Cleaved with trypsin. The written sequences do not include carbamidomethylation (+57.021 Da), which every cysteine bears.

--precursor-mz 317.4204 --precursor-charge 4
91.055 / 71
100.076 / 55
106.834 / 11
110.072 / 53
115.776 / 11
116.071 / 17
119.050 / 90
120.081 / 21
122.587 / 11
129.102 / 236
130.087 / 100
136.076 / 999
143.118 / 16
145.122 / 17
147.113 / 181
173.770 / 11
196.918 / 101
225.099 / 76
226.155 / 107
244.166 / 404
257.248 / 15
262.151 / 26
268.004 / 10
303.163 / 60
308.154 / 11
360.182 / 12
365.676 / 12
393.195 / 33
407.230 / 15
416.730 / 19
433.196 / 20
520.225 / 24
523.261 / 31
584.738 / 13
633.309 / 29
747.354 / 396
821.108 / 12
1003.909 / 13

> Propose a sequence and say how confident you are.
SHAHSLNIYPK
Confidence: almost certain, 99%
Other candidates: none close

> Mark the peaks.
110.07 -> imm. H, 122.59 -> y2++, 129.10 -> y1-H2O, 130.09 -> y1-NH3, 136.08 -> imm. Y, 147.11 -> y1, 225.10 -> b2, 226.16 -> y2-H2O, 244.17 -> y2, 308.15 -> b6-H2O++, 407.23 -> y3, 433.20 -> b4, 520.23 -> b5, 633.31 -> b6, 747.35 -> b7